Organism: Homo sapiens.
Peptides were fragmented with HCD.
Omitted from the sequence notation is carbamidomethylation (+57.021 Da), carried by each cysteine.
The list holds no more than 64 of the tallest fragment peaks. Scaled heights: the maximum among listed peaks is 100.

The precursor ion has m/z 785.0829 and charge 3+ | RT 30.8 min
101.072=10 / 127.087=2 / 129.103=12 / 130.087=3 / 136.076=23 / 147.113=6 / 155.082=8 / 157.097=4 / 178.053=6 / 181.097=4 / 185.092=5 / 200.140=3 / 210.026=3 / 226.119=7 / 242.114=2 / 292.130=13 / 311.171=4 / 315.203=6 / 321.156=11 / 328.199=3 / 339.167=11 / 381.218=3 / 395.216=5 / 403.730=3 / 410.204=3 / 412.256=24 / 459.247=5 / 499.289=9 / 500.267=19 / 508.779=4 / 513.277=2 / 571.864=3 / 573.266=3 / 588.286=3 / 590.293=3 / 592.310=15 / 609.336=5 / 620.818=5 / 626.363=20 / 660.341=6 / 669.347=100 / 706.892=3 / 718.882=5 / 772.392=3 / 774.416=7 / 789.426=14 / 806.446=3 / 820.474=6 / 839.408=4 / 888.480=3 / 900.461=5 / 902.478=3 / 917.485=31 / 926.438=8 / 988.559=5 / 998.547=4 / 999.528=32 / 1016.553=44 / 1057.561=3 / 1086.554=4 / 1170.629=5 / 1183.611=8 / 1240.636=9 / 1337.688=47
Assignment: KAQQGLYQVPGPSPQFQSPPAK
Certainty: high
Modified residues: none | Protein match: Breast cancer anti-estrogen resistance protein 1 (BCAR1, P56945) | Neutral mass: 2352.227 Da
Fragment annotation:
147.113	y1
315.203	y3
412.256	y4
499.289	y5
774.416	y7
902.478	y8
999.528	y9
500.267	y9++
1086.554	y10
1183.611	y11
592.310	y11++
1240.636	y12
620.818	y12++
1337.688	y13
669.347	y13++
718.882	y14++
200.140	b2
328.199	b3
513.277	b5
626.363	b6
789.426	b7
395.216	b7++
917.485	b8
459.247	b8++
1016.553	b9
508.779	b9++
1170.629	b11
129.103	y1-H2O
130.087	y1-NH3
660.341	y13-H2O++
311.171	b3-NH3
609.336	b6-NH3
900.461	b8-NH3
998.547	b9-H2O
988.559	a9
127.087	int(PG-CO)
155.082	int(PG)
157.097	int(PS-CO)
185.092	int(PS)
226.119	int(PQ)
242.114	int(GPS)
292.130	int(YQ)
339.167	int(PGPS)
410.204	int(PSPQ)
101.072	imm(Q)
136.076	imm(Y)